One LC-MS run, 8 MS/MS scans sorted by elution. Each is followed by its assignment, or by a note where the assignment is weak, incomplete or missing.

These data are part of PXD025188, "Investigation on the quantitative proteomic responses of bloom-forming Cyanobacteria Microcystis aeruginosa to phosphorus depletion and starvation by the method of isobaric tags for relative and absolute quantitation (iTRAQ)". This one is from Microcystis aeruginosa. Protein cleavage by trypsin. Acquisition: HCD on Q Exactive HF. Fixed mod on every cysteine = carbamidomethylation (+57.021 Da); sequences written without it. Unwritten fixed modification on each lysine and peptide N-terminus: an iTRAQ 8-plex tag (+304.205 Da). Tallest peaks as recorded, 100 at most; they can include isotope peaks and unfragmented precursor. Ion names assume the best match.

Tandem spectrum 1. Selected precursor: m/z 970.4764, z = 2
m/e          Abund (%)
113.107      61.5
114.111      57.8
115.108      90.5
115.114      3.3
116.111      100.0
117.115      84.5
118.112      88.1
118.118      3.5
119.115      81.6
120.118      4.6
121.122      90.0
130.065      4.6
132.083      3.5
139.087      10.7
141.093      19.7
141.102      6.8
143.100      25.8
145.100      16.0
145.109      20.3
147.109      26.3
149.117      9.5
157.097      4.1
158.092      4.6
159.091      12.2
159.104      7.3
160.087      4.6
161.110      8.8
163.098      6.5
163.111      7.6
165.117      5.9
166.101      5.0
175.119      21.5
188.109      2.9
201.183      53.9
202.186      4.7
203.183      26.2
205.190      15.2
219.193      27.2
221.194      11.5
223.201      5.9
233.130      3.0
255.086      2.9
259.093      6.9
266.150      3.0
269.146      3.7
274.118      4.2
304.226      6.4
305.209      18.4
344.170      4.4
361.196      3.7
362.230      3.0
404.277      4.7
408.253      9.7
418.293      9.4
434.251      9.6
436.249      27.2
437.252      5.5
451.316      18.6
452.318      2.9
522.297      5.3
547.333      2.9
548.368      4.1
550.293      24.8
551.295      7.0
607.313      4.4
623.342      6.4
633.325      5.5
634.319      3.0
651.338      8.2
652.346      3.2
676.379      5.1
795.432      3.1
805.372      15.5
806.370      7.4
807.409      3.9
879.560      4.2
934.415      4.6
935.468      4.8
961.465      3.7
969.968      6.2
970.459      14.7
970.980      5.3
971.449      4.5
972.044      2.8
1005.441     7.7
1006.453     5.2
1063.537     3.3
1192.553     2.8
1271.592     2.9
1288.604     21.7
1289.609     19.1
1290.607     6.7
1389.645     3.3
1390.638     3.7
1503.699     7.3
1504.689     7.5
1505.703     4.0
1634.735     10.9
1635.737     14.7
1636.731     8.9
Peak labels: {"175.119": "y1 +R", "361.196": "y2 +W", "634.319": "y4 +WS", "805.372": "y6 +GN", "934.415": "y7 +E", "1005.441": "y8 +A", "1288.604": "y11 +PSV", "1389.645": "y12 +T", "1503.699": "y13 +N", "436.249": "b1 +M", "550.293": "b2 +N", "651.338": "b3 +T", "158.092": "y1-NH3", "344.170": "y2-NH3", "1271.592": "y11-NH3", "633.325": "b3-H2O", "408.253": "a1", "522.297": "a2", "623.342": "a3", "961.465": "precursor-NH3 2+", "969.968": "precursor 2+", "159.091": "W immonium", "113.107": "tag reporter", "114.111": "tag reporter", "115.108": "tag reporter", "115.114": "tag reporter", "116.111": "tag reporter", "117.115": "tag reporter", "118.112": "tag reporter", "118.118": "tag reporter", "119.115": "tag reporter", "120.118": "tag reporter", "121.122": "tag reporter", "437.252": "b1 M+1", "551.295": "b2 M+1", "652.346": "b3 M+1", "806.370": "y6 M+1", "1006.453": "y8 M+1", "1289.609": "y11 M+1", "1290.607": "y11 M+2", "1390.638": "y12 M+1"}
Match: MNTPSVAEGNWSWR via the M+1 peak, near certain, 99%
Modified residues: only the fixed ones; Molecular formula: C78[13C]7H127N24[15N]O25S; Explained intensity: 63%; Observed mass: 1938.938 Da (M+1 peak); Stretches of unproven order: P4-V6, G9-N10, W11-S12

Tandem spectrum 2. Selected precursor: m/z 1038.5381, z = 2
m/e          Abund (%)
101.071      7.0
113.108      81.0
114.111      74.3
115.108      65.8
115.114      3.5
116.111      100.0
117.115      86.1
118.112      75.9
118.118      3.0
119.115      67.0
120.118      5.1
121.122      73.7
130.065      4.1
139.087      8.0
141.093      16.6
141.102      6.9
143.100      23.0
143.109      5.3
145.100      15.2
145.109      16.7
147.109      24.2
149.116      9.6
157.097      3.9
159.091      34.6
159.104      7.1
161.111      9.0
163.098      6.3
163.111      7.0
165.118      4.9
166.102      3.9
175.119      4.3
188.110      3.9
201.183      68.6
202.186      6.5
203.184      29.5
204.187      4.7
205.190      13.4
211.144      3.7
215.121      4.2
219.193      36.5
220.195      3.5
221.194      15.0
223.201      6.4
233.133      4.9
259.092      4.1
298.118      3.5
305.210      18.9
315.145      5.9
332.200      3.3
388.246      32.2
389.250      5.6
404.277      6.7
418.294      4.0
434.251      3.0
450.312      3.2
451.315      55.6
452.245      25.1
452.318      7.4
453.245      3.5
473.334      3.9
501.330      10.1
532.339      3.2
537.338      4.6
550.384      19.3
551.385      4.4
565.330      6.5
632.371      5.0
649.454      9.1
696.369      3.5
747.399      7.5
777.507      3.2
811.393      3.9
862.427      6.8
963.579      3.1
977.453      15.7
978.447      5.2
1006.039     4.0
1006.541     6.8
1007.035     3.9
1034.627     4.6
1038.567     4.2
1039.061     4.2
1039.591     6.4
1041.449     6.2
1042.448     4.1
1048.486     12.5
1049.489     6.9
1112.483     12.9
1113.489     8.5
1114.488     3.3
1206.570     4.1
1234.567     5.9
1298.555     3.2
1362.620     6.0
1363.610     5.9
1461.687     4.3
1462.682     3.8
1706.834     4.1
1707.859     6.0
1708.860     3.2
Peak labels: {"451.315": "y1 +K", "550.384": "y2 +V", "649.454": "y3 +V", "777.507": "y4 +Q", "963.579": "y5 +W", "1034.627": "y6 +A", "452.245": "b1 +M(ox)", "565.330": "b2 +I", "696.369": "b3 +M", "811.393": "b4 +D", "1041.449": "b6 +DD", "1112.483": "b7 +A", "1298.555": "b8 +W", "501.330": "b2-CH4SO", "632.371": "b3-CH4SO", "747.399": "b4-CH4SO", "862.427": "b5-CH4SO", "977.453": "b6-CH4SO", "1048.486": "b7-CH4SO", "1234.567": "b8-CH4SO", "1362.620": "b9-CH4SO", "1461.687": "b10-CH4SO", "537.338": "a2", "1006.039": "precursor-CH4SO 2+", "101.071": "Q immonium", "159.091": "W immonium", "305.210": "tag ion", "113.108": "tag reporter", "114.111": "tag reporter", "115.108": "tag reporter", "115.114": "tag reporter", "116.111": "tag reporter", "117.115": "tag reporter", "118.112": "tag reporter", "118.118": "tag reporter", "119.115": "tag reporter", "120.118": "tag reporter", "121.122": "tag reporter", "452.318": "y1 M+1", "453.245": "b1 M+1", "551.385": "y2 M+1", "1006.541": "precursor-CH4SO 2+ M+1", "1007.035": "precursor-CH4SO 2+ M+2", "1042.448": "b6 M+1", "1049.489": "b7-CH4SO M+1", "1113.489": "b7 M+1", "1114.488": "b7 M+2", "1462.682": "b10-CH4SO M+1"}
Match: M(ox)IMDDDAWQVVK via the M+1 peak, near certain, 99%
Modified residues: oxidation on M1; Molecular formula: C77[13C]14H147N21[15N]2O27S2; Explained intensity: 66%; Observed mass: 2075.062 Da (M+1 peak); Stretches of unproven order: none

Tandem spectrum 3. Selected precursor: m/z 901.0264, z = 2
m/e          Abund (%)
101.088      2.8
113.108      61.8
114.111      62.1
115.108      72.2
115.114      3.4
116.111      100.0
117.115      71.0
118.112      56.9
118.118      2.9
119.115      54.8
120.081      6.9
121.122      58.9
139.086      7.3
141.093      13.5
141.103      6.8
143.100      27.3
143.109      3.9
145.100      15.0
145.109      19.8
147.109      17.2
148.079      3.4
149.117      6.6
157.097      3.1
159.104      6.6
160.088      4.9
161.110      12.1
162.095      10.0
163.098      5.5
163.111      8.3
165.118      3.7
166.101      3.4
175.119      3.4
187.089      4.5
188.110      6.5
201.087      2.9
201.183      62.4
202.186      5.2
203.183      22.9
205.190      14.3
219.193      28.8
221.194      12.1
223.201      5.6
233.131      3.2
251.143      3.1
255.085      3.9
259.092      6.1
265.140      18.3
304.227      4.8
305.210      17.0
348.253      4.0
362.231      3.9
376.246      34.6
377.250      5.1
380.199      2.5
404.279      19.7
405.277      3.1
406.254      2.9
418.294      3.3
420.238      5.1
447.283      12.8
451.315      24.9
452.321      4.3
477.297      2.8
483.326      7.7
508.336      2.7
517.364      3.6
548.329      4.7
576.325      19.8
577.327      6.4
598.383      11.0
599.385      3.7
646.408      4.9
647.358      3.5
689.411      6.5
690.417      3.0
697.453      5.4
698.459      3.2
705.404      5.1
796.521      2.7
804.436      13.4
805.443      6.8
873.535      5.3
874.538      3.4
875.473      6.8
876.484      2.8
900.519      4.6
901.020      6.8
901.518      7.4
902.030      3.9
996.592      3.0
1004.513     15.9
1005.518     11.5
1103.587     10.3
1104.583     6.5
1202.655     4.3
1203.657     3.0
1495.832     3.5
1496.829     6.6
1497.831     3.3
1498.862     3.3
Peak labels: {"451.315": "y1 +K", "598.383": "y2 +F", "697.453": "y3 +V", "796.521": "y4 +V", "996.592": "y6 +AE", "376.246": "b1 +A", "447.283": "b2 +A", "576.325": "b3 +E", "689.411": "b4 +I", "804.436": "b5 +D", "875.473": "b6 +A", "1004.513": "b7 +E", "1103.587": "b8 +V", "1202.655": "b9 +V", "348.253": "a1", "548.329": "a3", "900.519": "precursor 2+", "305.210": "tag ion", "113.108": "tag reporter", "114.111": "tag reporter", "115.108": "tag reporter", "115.114": "tag reporter", "116.111": "tag reporter", "117.115": "tag reporter", "118.112": "tag reporter", "118.118": "tag reporter", "119.115": "tag reporter", "121.122": "tag reporter", "377.250": "b1 M+1", "452.321": "y1 M+1", "577.327": "b3 M+1", "599.385": "y2 M+1", "690.417": "b4 M+1", "698.459": "y3 M+1", "805.443": "b5 M+1", "876.484": "b6 M+1", "901.020": "precursor 2+ M+1", "901.518": "precursor 2+ M+2", "1005.518": "b7 M+1", "1104.583": "b8 M+1", "1203.657": "b9 M+1"}
Match: AAEIDAEVVFK via the M+1 peak, near certain, 99%
Modified residues: only the fixed ones; Molecular formula: C68[13C]14H134N18[15N]2O24; Explained intensity: 62%; Observed mass: 1800.038 Da (M+1 peak); Stretches of unproven order: none

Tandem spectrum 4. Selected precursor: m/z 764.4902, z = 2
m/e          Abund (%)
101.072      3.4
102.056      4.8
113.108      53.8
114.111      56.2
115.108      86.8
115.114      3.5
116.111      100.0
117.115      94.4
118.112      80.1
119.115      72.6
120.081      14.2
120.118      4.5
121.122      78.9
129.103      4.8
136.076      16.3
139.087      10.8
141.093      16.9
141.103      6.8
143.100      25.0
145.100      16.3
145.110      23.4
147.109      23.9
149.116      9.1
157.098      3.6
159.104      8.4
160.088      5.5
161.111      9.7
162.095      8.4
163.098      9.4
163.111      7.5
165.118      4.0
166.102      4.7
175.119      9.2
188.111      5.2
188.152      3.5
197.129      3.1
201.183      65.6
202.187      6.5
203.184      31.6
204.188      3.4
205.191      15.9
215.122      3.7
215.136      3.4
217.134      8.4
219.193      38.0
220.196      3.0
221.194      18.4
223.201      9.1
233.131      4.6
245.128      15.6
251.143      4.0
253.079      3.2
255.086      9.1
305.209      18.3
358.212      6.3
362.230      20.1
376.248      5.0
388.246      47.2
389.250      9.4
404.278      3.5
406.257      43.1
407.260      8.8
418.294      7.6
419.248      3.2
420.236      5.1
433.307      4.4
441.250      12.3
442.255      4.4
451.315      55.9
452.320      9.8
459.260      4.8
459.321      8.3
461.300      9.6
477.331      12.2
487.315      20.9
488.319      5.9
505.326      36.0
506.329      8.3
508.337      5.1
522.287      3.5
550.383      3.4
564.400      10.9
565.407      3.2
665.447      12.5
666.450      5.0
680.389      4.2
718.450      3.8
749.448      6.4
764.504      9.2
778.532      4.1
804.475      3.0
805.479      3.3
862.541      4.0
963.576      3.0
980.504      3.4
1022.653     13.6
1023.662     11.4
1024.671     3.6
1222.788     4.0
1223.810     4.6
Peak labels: {"451.315": "y1 +K", "564.400": "y2 +I", "665.447": "y3 +T", "778.532": "y4 +I", "1022.653": "y6 +PF", "406.257": "b1 +T", "505.326": "b2 +V", "749.448": "b4 +PF", "963.576": "b6 +IT", "433.307": "y1-H2O", "487.315": "b2-H2O", "477.331": "a2", "358.212": "int. PFI", "459.260": "int. PFIT", "305.209": "tag ion", "113.108": "tag reporter", "114.111": "tag reporter", "115.108": "tag reporter", "115.114": "tag reporter", "116.111": "tag reporter", "117.115": "tag reporter", "118.112": "tag reporter", "119.115": "tag reporter", "120.118": "tag reporter", "121.122": "tag reporter", "407.260": "b1 M+1", "452.320": "y1 M+1", "488.319": "b2-H2O M+1", "506.329": "b2 M+1", "565.407": "y2 M+1", "666.450": "y3 M+1", "1023.662": "y6 M+1", "1024.671": "y6 M+2"}
Match: TVPFITIK via the M+1 peak, near certain, 99%
Modified residues: only the fixed ones; Molecular formula: C59[13C]14H123N15[15N]2O17; Explained intensity: 58%; Observed mass: 1526.966 Da (M+1 peak); Stretches of unproven order: P3-F4

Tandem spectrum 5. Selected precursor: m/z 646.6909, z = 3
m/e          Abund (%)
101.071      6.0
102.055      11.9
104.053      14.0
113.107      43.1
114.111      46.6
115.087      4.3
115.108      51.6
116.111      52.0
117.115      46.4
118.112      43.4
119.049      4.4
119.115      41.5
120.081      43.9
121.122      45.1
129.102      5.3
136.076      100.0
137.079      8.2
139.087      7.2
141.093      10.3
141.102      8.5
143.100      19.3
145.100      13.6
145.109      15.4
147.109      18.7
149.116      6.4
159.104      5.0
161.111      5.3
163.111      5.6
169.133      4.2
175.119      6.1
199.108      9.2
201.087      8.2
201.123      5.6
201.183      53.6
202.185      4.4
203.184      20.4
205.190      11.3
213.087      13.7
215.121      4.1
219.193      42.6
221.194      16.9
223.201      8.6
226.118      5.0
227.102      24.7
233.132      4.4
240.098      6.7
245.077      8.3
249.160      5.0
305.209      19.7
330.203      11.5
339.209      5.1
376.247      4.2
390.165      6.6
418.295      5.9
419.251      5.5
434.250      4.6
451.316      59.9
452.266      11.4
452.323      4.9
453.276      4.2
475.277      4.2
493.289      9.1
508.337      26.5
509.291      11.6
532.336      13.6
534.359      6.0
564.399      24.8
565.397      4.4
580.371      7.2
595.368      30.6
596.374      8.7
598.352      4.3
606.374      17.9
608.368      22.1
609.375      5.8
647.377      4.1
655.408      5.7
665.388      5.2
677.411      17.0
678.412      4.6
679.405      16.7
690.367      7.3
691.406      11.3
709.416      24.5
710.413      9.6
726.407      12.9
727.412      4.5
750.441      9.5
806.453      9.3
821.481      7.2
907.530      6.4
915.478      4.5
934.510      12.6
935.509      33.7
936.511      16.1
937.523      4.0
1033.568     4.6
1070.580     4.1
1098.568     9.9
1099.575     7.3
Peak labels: {"451.316": "y1 +K", "508.337": "y2 +G", "595.368": "y3 +S", "726.407": "y4 +M", "608.368": "b3 +FGV", "709.416": "b4 +T", "935.509": "b6 +PE", "1098.568": "b7 +Y", "821.481": "y5-H2O", "691.406": "b4-H2O", "580.371": "a3", "1070.580": "a7", "390.165": "int. PEY", "102.055": "E immonium", "104.053": "M immonium", "136.076": "Y immonium", "305.209": "tag ion", "113.107": "tag reporter", "114.111": "tag reporter", "115.108": "tag reporter", "116.111": "tag reporter", "117.115": "tag reporter", "118.112": "tag reporter", "119.115": "tag reporter", "121.122": "tag reporter", "137.079": "Y immonium M+1", "452.323": "y1 M+1", "596.374": "y3 M+1", "609.375": "b3 M+1", "710.413": "b4 M+1", "727.412": "y4 M+1", "936.511": "b6 M+1", "1099.575": "b7 M+1"}
Match: FGVTPEYLMSGK via the M+1 peak, near certain, 99%
Modified residues: only the fixed ones; Molecular formula: C75[13C]14H141N19[15N]2O24S; Explained intensity: 54%; Observed mass: 1937.051 Da (M+1 peak); Stretches of unproven order: F1-V3, P5-E6

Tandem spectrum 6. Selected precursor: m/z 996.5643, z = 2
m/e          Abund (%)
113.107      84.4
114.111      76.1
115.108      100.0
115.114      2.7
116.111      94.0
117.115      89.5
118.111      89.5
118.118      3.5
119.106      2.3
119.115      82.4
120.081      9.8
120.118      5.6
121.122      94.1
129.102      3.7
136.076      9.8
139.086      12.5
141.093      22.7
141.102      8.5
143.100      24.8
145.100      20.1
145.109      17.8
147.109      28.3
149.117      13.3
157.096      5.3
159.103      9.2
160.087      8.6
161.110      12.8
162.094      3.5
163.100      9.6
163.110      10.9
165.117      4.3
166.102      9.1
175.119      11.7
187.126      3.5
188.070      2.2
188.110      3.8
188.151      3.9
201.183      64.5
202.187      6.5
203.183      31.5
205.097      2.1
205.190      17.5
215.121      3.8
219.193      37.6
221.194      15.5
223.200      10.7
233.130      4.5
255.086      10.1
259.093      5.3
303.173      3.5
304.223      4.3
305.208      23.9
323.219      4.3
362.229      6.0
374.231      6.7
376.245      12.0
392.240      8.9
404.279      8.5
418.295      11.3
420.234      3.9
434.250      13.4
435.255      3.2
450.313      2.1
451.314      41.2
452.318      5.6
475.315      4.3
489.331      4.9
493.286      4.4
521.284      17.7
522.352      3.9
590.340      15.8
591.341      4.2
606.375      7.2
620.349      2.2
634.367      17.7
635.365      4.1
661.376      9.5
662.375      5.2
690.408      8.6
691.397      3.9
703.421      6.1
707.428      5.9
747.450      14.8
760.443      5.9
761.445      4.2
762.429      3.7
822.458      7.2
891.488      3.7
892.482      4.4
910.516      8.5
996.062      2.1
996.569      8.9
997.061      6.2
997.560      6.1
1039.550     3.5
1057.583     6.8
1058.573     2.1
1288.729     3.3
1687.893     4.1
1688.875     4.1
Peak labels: {"451.314": "y1 +K", "707.428": "y3 +QQ", "822.458": "y4 +N(deam)", "392.240": "b1 +S", "521.284": "b2 +E", "634.367": "b3 +I", "747.450": "b4 +I", "910.516": "b5 +Y", "1057.583": "b6 +F", "690.408": "y3-NH3", "493.286": "a2", "606.375": "a3", "136.076": "Y immonium", "305.208": "tag ion", "113.107": "tag reporter", "114.111": "tag reporter", "115.108": "tag reporter", "115.114": "tag reporter", "116.111": "tag reporter", "117.115": "tag reporter", "118.111": "tag reporter", "118.118": "tag reporter", "119.106": "tag reporter", "119.115": "tag reporter", "120.118": "tag reporter", "121.122": "tag reporter", "452.318": "y1 M+1", "635.365": "b3 M+1"}
Match: SEIIYFLN(deam)QQK, very likely, 90% / SEIIYFLNQQ(deam)K, long shot, 5%
Same sequence; the site is what is uncertain.
Modified residues: deamidation on N8; Molecular formula: C78[13C]14H146N20[15N]2O26; Precursor mass error: -2.4 ppm; Explained intensity: 58%; Observed mass: 1991.114 Da; Stretches of unproven order: none

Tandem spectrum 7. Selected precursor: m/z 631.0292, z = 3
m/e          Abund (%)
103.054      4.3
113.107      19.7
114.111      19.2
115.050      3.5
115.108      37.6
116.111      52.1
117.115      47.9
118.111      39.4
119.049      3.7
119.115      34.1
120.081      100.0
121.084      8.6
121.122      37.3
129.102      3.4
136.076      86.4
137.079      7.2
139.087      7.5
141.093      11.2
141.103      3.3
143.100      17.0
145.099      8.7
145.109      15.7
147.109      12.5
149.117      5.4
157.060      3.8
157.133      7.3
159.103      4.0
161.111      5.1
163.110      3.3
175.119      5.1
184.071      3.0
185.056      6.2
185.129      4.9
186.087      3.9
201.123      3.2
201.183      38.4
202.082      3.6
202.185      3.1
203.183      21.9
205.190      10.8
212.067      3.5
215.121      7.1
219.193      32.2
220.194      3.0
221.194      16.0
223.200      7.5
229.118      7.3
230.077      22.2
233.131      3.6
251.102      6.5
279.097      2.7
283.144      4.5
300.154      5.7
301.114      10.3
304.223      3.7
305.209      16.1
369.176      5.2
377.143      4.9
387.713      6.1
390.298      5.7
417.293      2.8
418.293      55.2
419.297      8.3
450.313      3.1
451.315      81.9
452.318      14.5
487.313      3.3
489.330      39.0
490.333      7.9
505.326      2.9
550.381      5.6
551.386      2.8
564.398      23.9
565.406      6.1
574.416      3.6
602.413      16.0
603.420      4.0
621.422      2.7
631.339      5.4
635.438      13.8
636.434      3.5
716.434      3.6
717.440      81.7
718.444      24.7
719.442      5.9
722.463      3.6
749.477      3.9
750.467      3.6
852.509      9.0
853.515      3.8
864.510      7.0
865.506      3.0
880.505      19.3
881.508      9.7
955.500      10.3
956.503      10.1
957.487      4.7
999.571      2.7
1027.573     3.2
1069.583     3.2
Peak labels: {"451.315": "y1 +K", "564.398": "y2 +L", "635.438": "y3 +A", "749.477": "y4 +N", "864.510": "y5 +N(deam)", "418.293": "b1 +L", "489.330": "b2 +A", "602.413": "b3 +L", "717.440": "b4 +D", "880.505": "b5 +Y", "1027.573": "b6 +F", "390.298": "a1", "574.416": "a3", "852.509": "a5", "999.571": "a6", "186.087": "int. NA", "201.123": "int. LD-CO", "202.082": "int. N(deam)N-CO", "229.118": "int. LD", "230.077": "int. N(deam)N", "251.102": "int. DY-CO", "279.097": "int. DY", "300.154": "int. ALD", "301.114": "int. N(deam)NA", "377.143": "int. FN(deam)N", "136.076": "Y immonium", "305.209": "tag ion", "113.107": "tag reporter", "114.111": "tag reporter", "115.108": "tag reporter", "116.111": "tag reporter", "117.115": "tag reporter", "118.111": "tag reporter", "119.115": "tag reporter", "121.122": "tag reporter", "137.079": "Y immonium M+1", "419.297": "b1 M+1", "452.318": "y1 M+1", "490.333": "b2 M+1", "565.406": "y2 M+1", "603.420": "b3 M+1", "718.444": "b4 M+1", "719.442": "b4 M+2", "853.515": "a5 M+1", "865.506": "y5 M+1", "881.508": "b5 M+1"}
Match: LALDYFN(deam)NALK, toss-up, 55% / LALDYFNN(deam)ALK, toss-up, 45%
Same sequence; the site is what is uncertain.
Observed mass: 1890.066 Da

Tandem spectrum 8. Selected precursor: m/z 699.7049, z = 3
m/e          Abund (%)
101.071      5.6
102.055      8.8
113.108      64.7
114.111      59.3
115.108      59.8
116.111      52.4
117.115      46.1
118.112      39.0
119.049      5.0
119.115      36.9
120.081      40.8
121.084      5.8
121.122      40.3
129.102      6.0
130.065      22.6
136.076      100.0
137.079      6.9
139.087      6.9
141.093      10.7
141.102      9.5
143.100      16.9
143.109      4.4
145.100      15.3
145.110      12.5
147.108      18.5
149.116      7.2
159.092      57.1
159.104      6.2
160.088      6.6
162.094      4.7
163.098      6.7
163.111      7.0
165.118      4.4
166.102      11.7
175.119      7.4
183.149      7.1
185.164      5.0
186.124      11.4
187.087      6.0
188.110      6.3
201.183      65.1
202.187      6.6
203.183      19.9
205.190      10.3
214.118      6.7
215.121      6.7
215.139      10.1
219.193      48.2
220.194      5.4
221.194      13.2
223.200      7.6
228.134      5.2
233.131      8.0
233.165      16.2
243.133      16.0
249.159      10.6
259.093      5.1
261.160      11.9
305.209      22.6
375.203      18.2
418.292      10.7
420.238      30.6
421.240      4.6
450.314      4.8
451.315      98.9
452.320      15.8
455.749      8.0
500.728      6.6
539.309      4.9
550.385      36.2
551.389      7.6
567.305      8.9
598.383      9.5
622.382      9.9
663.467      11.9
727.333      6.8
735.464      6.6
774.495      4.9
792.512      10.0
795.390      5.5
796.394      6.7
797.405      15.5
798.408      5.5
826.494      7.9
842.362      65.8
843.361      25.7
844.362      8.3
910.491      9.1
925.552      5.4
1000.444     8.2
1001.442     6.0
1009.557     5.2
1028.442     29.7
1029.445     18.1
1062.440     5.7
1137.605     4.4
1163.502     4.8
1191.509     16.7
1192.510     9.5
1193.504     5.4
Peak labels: {"451.315": "y1 +K", "550.385": "y2 +V", "663.467": "y3 +L", "792.512": "y4 +E", "420.238": "b1 +D", "567.305": "b2 +F", "727.333": "b3 +C", "842.362": "b4 +D", "1028.442": "b5 +W", "1191.509": "b6 +Y", "774.495": "y4-H2O", "539.309": "a2", "1000.444": "a5", "1163.502": "a6", "215.139": "int. IE-CO", "243.133": "int. IE", "102.055": "E immonium", "136.076": "Y immonium", "159.092": "W immonium", "305.209": "tag ion", "113.108": "tag reporter", "114.111": "tag reporter", "115.108": "tag reporter", "116.111": "tag reporter", "117.115": "tag reporter", "118.112": "tag reporter", "119.115": "tag reporter", "121.122": "tag reporter", "137.079": "Y immonium M+1", "421.240": "b1 M+1", "452.320": "y1 M+1", "551.389": "y2 M+1", "843.361": "b4 M+1", "844.362": "b4 M+2", "1001.442": "a5 M+1", "1029.445": "b5 M+1", "1192.510": "b6 M+1", "1193.504": "b6 M+2"}
Match: DFCDWYIELVK via the M+1 peak, near certain, 99%
Modified residues: only the fixed ones; Molecular formula: C84[13C]14H146N20[15N]2O26S; Explained intensity: 61%; Observed mass: 2096.093 Da (M+1 peak); Stretches of unproven order: none